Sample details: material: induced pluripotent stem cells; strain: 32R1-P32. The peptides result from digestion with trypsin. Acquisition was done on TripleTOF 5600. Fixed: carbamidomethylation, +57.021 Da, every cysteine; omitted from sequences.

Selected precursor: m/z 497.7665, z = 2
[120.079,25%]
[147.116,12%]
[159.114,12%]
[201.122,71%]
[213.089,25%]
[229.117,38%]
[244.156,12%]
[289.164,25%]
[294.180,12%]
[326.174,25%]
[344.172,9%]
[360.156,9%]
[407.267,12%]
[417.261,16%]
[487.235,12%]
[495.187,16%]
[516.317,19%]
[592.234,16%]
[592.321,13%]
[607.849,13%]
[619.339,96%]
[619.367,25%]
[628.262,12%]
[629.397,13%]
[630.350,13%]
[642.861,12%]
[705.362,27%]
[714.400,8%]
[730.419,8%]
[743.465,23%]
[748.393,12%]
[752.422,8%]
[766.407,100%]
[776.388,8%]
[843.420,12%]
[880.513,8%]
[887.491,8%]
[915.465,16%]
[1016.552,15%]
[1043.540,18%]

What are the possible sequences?
  DIFPDLFK (prob. 0.95)

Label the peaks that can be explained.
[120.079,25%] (F immonium)
[147.116,12%] (?)
[159.114,12%] (?)
[201.122,71%] (a2)
[213.089,25%] (?)
[229.117,38%] (b2)
[244.156,12%] (?)
[289.164,25%] (?)
[294.180,12%] (y2)
[326.174,25%] (?)
[344.172,9%] (?)
[360.156,9%] (?)
[407.267,12%] (y3)
[417.261,16%] (?)
[487.235,12%] (?)
[495.187,16%] (?)
[516.317,19%] (?)
[592.234,16%] (?)
[592.321,13%] (?)
[607.849,13%] (?)
[619.339,96%] (y5)
[619.367,25%] (?)
[628.262,12%] (?)
[629.397,13%] (?)
[630.350,13%] (?)
[642.861,12%] (?)
[705.362,27%] (?)
[714.400,8%] (?)
[730.419,8%] (?)
[743.465,23%] (?)
[748.393,12%] (y6-18)
[752.422,8%] (?)
[766.407,100%] (y6)
[776.388,8%] (?)
[843.420,12%] (?)
[880.513,8%] (?)
[887.491,8%] (?)
[915.465,16%] (?)
[1016.552,15%] (?)
[1043.540,18%] (?)

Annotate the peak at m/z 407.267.
Peak at m/z 407.267, assigned y3: the last 3 residues (LFK), charge 1+.

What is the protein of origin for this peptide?
Non-structural maintenance of chromosomes element 3 homolog (NSMCE3, Q96MG7), residues 121 to 128.

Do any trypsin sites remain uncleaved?
Zero.

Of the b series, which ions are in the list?
b2.